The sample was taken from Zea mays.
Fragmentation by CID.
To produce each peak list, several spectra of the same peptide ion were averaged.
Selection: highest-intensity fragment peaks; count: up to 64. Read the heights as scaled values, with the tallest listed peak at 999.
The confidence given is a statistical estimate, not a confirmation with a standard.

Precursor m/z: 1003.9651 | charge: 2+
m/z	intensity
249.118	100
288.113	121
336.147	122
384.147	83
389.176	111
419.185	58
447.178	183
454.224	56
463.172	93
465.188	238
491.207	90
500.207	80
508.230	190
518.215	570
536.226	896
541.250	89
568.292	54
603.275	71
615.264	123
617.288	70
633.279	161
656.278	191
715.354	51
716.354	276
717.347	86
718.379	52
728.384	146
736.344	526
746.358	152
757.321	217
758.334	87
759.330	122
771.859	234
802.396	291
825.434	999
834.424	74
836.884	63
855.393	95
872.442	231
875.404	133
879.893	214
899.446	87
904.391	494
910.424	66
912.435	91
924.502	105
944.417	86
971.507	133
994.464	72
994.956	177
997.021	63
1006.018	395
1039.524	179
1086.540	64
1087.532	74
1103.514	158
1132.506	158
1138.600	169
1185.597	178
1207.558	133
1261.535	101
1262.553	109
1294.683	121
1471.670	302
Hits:
1. TFSEAPIEEVFTDSSYGK (very strong, 99%)
Theoretical neutral mass: 2005.9157 Da
Matched peaks:
249.118	100	b(2)
288.113	121	int(SEA)
336.147	122	b(3)
384.147	83	none
389.176	111	none
419.185	58	none
447.178	183	b(4)-H2O
454.224	56	y(4)
463.172	93	none
465.188	238	b(4)
491.207	90	none
500.207	80	none
508.230	190	a(5)
518.215	570	b(5)-H2O
536.226	896	b(5)
541.250	89	y(5)
568.292	54	int(PIEEV)
603.275	71	none
615.264	123	b(6)-H2O
617.288	70	none
633.279	161	b(6)
656.278	191	y(6)
715.354	51	int(PIEEVF)
716.354	276	none
717.347	86	none
718.379	52	none
728.384	146	none
736.344	526	y(13) 2+
746.358	152	b(7)
757.321	217	y(7)
758.334	87	y(7) isotope
759.330	122	none
771.859	234	y(14) 2+
802.396	291	none
825.434	999	none
834.424	74	none
836.884	63	none
855.393	95	none
872.442	231	none
875.404	133	b(8)
879.893	214	y(16) 2+
899.446	87	none
904.391	494	y(8)
910.424	66	none
912.435	91	none
924.502	105	none
944.417	86	y(17)-H2O 2+
971.507	133	none
994.464	72	none
994.956	177	precursor-H2O 2+
997.021	63	none
1006.018	395	none
1039.524	179	none
1086.540	64	none
1087.532	74	none
1103.514	158	b(10)
1132.506	158	y(10)
1138.600	169	none
1185.597	178	none
1207.558	133	none
1261.535	101	y(11)
1262.553	109	y(11) isotope
1294.683	121	none
1471.670	302	y(13)